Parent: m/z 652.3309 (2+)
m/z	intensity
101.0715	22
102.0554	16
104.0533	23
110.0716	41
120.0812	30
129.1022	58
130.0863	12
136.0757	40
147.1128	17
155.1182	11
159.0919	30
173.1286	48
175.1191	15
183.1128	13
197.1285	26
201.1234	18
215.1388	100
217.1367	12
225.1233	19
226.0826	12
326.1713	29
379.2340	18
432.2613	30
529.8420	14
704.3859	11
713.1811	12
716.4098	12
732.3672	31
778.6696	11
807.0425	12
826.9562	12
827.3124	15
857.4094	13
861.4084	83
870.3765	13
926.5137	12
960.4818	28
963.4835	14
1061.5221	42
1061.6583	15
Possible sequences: {"ELTVENGEWVK": "99%"}
Intensity explained: 58%; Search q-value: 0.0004; Protein: Epidermal growth factor receptor kinase substrate eps8-related protein (A0A5K4ED01); Protein's organism: Schistosoma mansoni; Residues the ladder does not order: E1-L2, N6-E8, W9-V10
Peak assignments: y1 = 147.1128 | y3 = 432.2613 | y6 = 732.3672 | y7 = 861.4084 | y8 = 960.4818 | y9 = 1061.5221 | y1-H2O = 129.1022 | y1-NH3 = 130.0863 | b2-H2O = 225.1233 | b3-H2O = 326.1713 | a1 = 102.0554 | a2 = 215.1388 | internal TV-CO = 173.1286 | internal TV-H2O = 183.1128 | internal TV = 201.1234 | W immonium = 159.0919

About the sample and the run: Biological source: Schistosoma mansoni. Recorded for this sample: material: esophageal fragment; time: adult, 45 days after mouse infection. enzyme=trypsin.